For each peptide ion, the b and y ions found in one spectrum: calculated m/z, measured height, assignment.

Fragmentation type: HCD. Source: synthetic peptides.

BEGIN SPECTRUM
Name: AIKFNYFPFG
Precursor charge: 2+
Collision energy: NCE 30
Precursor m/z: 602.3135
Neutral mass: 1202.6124
320.160 ... 1.000 [y3]
884.466 ... 0.310 [b7]
737.398 ... 0.250 [b6]
223.108 ... 0.150 [y2]
467.229 ... 0.090 [y4]
574.335 ... 0.060 [b5]
1019.499 ... 0.060 [y8]
185.128 ... 0.050 [b2]
460.292 ... 0.050 [b4]
369.203 ... 0.040 [b6++]
442.737 ... 0.030 [b7++]
313.223 ... 0.020 [b3]
491.263 ... 0.020 [b8++]
END SPECTRUM

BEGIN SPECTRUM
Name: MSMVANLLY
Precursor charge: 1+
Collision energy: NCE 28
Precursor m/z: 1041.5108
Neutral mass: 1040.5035
747.353 ... 1.000 [b7]
634.269 ... 0.280 [b6]
350.120 ... 0.250 [b3]
449.189 ... 0.240 [b4]
860.437 ... 0.200 [b8]
520.226 ... 0.150 [b5]
295.165 ... 0.080 [y2]
219.080 ... 0.060 [b2]
522.292 ... 0.030 [y4]
408.249 ... 0.020 [y3]
593.329 ... 0.020 [y5]
692.398 ... 0.010 [y6]
END SPECTRUM

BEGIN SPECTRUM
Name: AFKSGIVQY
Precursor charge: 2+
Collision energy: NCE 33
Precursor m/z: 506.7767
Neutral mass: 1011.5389
604.345 ... 1.000 [b6]
182.081 ... 0.870 [y1]
703.414 ... 0.590 [b7]
794.441 ... 0.290 [y7]
310.140 ... 0.220 [y2]
831.472 ... 0.130 [b8]
491.261 ... 0.120 [b5]
219.113 ... 0.110 [b2]
434.240 ... 0.070 [b4]
347.208 ... 0.060 [b3]
409.208 ... 0.040 [y3]
941.509 ... 0.030 [y8]
352.211 ... 0.020 [b7++]
302.676 ... 0.010 [b6++]
END SPECTRUM

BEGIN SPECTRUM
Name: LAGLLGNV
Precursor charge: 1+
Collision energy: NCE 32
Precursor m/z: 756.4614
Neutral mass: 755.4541
242.150 ... 1.000 [b3]
355.234 ... 0.960 [b4]
402.235 ... 0.220 [y4]
232.129 ... 0.170 [y2]
468.318 ... 0.170 [b5]
185.128 ... 0.140 [b2]
289.151 ... 0.130 [y3]
525.340 ... 0.060 [b6]
639.382 ... 0.050 [b7]
572.340 ... 0.040 [y6]
515.319 ... 0.030 [y5]
643.377 ... 0.010 [y7]
END SPECTRUM

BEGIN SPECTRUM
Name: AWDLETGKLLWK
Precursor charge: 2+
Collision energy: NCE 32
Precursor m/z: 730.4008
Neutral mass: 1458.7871
373.151 ... 1.000 [b3]
258.124 ... 0.650 [b2]
1202.678 ... 0.500 [y10]
845.524 ... 0.470 [y7]
974.567 ... 0.410 [y8]
333.192 ... 0.400 [y2]
1087.651 ... 0.240 [y9]
147.113 ... 0.230 [y1]
744.477 ... 0.220 [y6]
559.360 ... 0.150 [y4]
601.843 ... 0.150 [y10++]
446.276 ... 0.140 [y3]
694.882 ... 0.130 [y11++]
1127.609 ... 0.130 [b10]
1014.525 ... 0.110 [b9]
544.329 ... 0.100 [y9++]
486.235 ... 0.080 [b4]
687.455 ... 0.050 [y5]
615.277 ... 0.040 [b5]
423.266 ... 0.030 [y7++]
716.325 ... 0.030 [b6]
901.441 ... 0.030 [b8]
487.787 ... 0.020 [y8++]
1313.689 ... 0.020 [b11]
773.346 ... 0.010 [b7]
END SPECTRUM

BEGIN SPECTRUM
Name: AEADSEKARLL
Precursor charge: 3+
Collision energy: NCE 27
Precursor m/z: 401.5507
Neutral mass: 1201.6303
501.783 ... 1.000 [y9++]
566.304 ... 0.450 [y10++]
408.751 ... 0.210 [y7++]
201.087 ... 0.140 [b2]
466.264 ... 0.140 [y8++]
472.324 ... 0.100 [y4]
600.419 ... 0.080 [y5]
816.494 ... 0.050 [y7]
729.462 ... 0.040 [y6]
132.102 ... 0.030 [y1]
401.287 ... 0.030 [y3]
931.521 ... 0.030 [y8]
300.713 ... 0.020 [y5++]
365.235 ... 0.010 [y6++]
END SPECTRUM

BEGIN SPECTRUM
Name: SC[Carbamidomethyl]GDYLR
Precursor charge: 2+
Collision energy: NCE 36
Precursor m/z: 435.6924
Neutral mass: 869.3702
623.315 ... 1.000 [y5]
451.266 ... 0.720 [y3]
175.119 ... 0.580 [y1]
566.293 ... 0.190 [y4]
288.203 ... 0.170 [y2]
248.070 ... 0.080 [b2]
783.345 ... 0.070 [y6]
END SPECTRUM

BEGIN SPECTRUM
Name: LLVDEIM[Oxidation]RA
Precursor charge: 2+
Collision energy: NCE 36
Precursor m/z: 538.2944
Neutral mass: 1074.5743
227.175 ... 1.000 [b2]
750.345 ... 0.891 [y6]
849.413 ... 0.836 [y7]
635.318 ... 0.400 [y5]
506.276 ... 0.200 [y4]
393.191 ... 0.127 [y3]
962.498 ... 0.127 [y8]
246.156 ... 0.073 [y2]
END SPECTRUM

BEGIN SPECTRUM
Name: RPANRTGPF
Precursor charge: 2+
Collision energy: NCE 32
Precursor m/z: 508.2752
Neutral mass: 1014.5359
859.442 ... 1.000 [y8]
263.139 ... 0.720 [y2]
430.225 ... 0.280 [y8++]
577.309 ... 0.260 [y5]
320.160 ... 0.180 [y3]
298.175 ... 0.110 [b5++]
762.389 ... 0.100 [y7]
377.209 ... 0.080 [b7++]
691.352 ... 0.080 [y6]
348.699 ... 0.070 [b6++]
425.736 ... 0.070 [b8++]
325.198 ... 0.060 [b3]
439.241 ... 0.060 [b4]
166.086 ... 0.050 [y1]
254.161 ... 0.040 [b2]
421.208 ... 0.030 [y4]
595.342 ... 0.030 [b5]
END SPECTRUM

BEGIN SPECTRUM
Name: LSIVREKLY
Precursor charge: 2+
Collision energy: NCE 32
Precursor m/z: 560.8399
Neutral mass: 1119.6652
826.515 ... 1.000 [b7]
470.303 ... 0.800 [b8++]
1007.588 ... 0.770 [y8]
920.556 ... 0.480 [y7]
807.472 ... 0.470 [y6]
182.081 ... 0.320 [y1]
201.123 ... 0.310 [b2]
504.298 ... 0.270 [y8++]
295.165 ... 0.240 [y2]
460.782 ... 0.180 [y7++]
708.404 ... 0.180 [y5]
939.599 ... 0.170 [b8]
413.761 ... 0.160 [b7++]
569.377 ... 0.070 [b5]
698.420 ... 0.070 [b6]
314.207 ... 0.040 [b3]
423.260 ... 0.040 [y3]
404.240 ... 0.020 [y6++]
413.276 ... 0.020 [b4]
END SPECTRUM

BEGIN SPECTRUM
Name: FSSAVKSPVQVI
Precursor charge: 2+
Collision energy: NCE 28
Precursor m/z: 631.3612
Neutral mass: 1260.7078
1031.552 ... 1.000 [b10]
903.493 ... 0.730 [b9]
231.170 ... 0.660 [y2]
516.280 ... 0.420 [b10++]
235.108 ... 0.310 [b2]
1027.615 ... 0.250 [y10]
770.477 ... 0.230 [y7]
132.102 ... 0.220 [y1]
707.372 ... 0.190 [b7]
492.245 ... 0.180 [b5]
869.545 ... 0.180 [y8]
565.814 ... 0.130 [b11++]
1130.620 ... 0.130 [b11]
393.177 ... 0.120 [b4]
359.229 ... 0.110 [y3]
555.350 ... 0.090 [y5]
940.583 ... 0.080 [y9]
1114.647 ... 0.080 [y11]
452.250 ... 0.060 [b9++]
620.340 ... 0.060 [b6]
642.382 ... 0.060 [y6]
402.716 ... 0.050 [b8++]
322.140 ... 0.040 [b3]
END SPECTRUM

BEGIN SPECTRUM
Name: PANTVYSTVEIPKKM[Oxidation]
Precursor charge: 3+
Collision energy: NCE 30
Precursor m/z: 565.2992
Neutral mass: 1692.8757
519.296 ... 1.000 [y4]
761.423 ... 0.330 [y6]
483.256 ... 0.200 [b5]
632.380 ... 0.200 [y5]
169.097 ... 0.160 [b2]
763.400 ... 0.130 [y13++]
283.140 ... 0.120 [b3]
294.148 ... 0.120 [y2]
646.320 ... 0.120 [b6]
384.188 ... 0.110 [b4]
606.321 ... 0.110 [y10++]
260.152 ... 0.100 [y4++]
860.491 ... 0.100 [y7]
316.694 ... 0.070 [y5++]
1048.571 ... 0.070 [y9]
430.749 ... 0.060 [y7++]
655.855 ... 0.060 [y11++]
706.379 ... 0.060 [y12++]
798.919 ... 0.060 [y14++]
1211.634 ... 0.060 [y10]
166.053 ... 0.050 [y1]
481.273 ... 0.050 [y8++]
524.789 ... 0.050 [y9++]
834.399 ... 0.050 [b8]
961.539 ... 0.050 [y8]
1062.510 ... 0.050 [b10]
422.243 ... 0.040 [y3]
381.215 ... 0.030 [y6++]
733.352 ... 0.020 [b7]
933.468 ... 0.020 [b9]
764.922 ... 0.010 [b14++]
END SPECTRUM

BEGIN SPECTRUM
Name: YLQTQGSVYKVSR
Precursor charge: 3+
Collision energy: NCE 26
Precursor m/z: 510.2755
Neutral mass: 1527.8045
626.836 ... 1.000 [y11++]
562.807 ... 0.570 [y10++]
683.378 ... 0.260 [y12++]
277.155 ... 0.210 [b2]
512.283 ... 0.130 [y9++]
448.253 ... 0.120 [y8++]
895.500 ... 0.100 [y8]
652.378 ... 0.080 [y5]
361.219 ... 0.050 [y3]
405.213 ... 0.050 [b3]
489.314 ... 0.040 [y4]
262.151 ... 0.030 [y2]
1023.558 ... 0.030 [y9]
175.119 ... 0.020 [y1]
326.692 ... 0.020 [y5++]
376.227 ... 0.020 [y6++]
751.446 ... 0.020 [y6]
838.478 ... 0.020 [y7]
1124.606 ... 0.020 [y10]
END SPECTRUM

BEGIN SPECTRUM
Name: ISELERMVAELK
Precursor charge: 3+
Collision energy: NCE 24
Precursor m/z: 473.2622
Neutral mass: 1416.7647
652.848 ... 1.000 [y11++]
609.332 ... 0.310 [y10++]
544.810 ... 0.070 [y9++]
260.197 ... 0.060 [y2]
201.123 ... 0.050 [b2]
147.113 ... 0.020 [y1]
488.268 ... 0.020 [y8++]
460.277 ... 0.010 [y4]
1158.582 ... 0.010 [b10]
END SPECTRUM